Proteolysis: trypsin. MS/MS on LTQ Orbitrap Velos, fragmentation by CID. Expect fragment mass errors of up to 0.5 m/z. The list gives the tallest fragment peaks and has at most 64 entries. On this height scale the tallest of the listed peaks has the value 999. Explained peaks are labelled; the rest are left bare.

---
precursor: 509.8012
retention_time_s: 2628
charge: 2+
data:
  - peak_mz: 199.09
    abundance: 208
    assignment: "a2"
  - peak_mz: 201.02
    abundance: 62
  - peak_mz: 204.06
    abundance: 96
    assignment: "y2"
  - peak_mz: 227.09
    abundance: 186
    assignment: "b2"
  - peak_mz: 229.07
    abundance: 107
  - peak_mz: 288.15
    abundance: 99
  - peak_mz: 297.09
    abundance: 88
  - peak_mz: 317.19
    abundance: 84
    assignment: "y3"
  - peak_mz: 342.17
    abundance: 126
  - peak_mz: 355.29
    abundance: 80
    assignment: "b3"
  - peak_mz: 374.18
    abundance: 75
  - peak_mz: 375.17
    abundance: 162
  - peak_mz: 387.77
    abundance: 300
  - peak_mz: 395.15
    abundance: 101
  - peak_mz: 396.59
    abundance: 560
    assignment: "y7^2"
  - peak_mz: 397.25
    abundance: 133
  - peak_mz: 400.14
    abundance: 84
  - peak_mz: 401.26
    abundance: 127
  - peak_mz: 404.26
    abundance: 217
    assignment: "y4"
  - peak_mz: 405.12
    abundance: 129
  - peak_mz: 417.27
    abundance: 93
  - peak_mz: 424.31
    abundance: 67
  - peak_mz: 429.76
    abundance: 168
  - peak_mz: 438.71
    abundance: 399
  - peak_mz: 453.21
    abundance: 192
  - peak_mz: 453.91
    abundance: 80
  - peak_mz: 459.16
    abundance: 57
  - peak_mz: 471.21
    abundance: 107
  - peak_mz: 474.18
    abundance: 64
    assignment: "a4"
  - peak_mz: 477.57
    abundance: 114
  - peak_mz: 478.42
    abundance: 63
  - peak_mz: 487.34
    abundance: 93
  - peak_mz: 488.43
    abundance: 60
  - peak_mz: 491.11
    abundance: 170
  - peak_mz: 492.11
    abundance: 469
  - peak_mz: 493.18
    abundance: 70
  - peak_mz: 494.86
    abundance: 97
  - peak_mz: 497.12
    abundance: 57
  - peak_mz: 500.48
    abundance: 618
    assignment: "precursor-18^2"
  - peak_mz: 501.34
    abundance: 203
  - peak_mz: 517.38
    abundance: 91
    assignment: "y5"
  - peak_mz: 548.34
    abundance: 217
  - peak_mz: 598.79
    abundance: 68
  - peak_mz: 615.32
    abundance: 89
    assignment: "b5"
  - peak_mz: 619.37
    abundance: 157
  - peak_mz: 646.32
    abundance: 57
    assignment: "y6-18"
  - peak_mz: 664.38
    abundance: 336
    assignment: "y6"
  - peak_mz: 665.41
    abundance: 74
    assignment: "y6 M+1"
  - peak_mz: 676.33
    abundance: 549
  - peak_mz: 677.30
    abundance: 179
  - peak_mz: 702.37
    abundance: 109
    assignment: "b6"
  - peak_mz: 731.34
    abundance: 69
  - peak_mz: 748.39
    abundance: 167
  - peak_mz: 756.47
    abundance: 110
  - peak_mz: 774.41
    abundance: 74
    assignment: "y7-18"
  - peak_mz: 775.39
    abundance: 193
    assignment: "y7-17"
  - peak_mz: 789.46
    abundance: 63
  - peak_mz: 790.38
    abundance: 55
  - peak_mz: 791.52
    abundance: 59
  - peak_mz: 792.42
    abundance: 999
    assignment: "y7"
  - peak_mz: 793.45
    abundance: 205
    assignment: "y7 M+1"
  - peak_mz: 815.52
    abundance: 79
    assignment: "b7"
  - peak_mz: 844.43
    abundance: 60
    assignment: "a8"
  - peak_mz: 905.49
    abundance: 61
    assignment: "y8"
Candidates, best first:
* LLQM[+15.9949]LSLGK (confidence 99%)
Modified residues: oxidation on M4; Calculated mass: 1017.5893 Da; Mass error: -1.4 ppm; Matched intensity: 44%; Order taken from the database: G8-K9